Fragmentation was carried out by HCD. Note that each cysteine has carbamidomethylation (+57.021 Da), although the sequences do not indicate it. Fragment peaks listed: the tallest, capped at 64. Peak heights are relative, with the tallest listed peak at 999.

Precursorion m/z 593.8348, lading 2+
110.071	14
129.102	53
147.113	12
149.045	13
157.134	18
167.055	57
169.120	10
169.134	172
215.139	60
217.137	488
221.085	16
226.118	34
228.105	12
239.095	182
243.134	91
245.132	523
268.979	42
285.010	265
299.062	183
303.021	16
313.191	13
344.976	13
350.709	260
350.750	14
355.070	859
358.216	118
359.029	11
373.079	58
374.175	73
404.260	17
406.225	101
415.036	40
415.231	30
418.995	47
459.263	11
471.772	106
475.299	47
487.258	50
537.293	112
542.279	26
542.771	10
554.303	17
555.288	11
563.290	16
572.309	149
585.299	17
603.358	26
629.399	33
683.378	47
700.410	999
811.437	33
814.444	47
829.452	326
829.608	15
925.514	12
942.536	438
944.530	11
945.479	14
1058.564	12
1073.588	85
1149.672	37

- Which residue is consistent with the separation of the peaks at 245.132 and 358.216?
  Here the gap is 113.084, a match for leucine or isoleucine (L/I) with its residue mass of 113.084.

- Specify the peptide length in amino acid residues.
  The peptide has 10 residues.

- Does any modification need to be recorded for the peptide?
  No, there is none to report.

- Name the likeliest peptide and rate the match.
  {"IMIEPQATRK": 0.99}

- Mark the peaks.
  129.102: y1-H2O, 147.113: y1, 215.139: int. IE-CO, 217.137: a2, 226.118: int. PQ, 243.134: int. IE, 245.132: b2, 350.709: y6++, 358.216: b3, 374.175: int. MIE, 404.260: y3, 406.225: y7-H2O++, 415.231: y7++, 459.263: a4, 471.772: y8++, 475.299: y4, 487.258: b4, 537.293: y9++, 554.303: int. PQATR, 603.358: y5, 683.378: y6-NH3, 700.410: y6, 811.437: y7-H2O, 829.452: y7, 925.514: y8-NH3, 942.536: y8

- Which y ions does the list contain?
  y1, y3, y4, y5, y6, y7, y8 and y9.

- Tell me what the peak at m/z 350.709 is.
  At m/z 350.709: y6++, corresponding to the last 6 residues (PQATRK), charge 2+.

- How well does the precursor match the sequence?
  The calculated value is m/z 593.8343, and the resulting error is +0.9 ppm.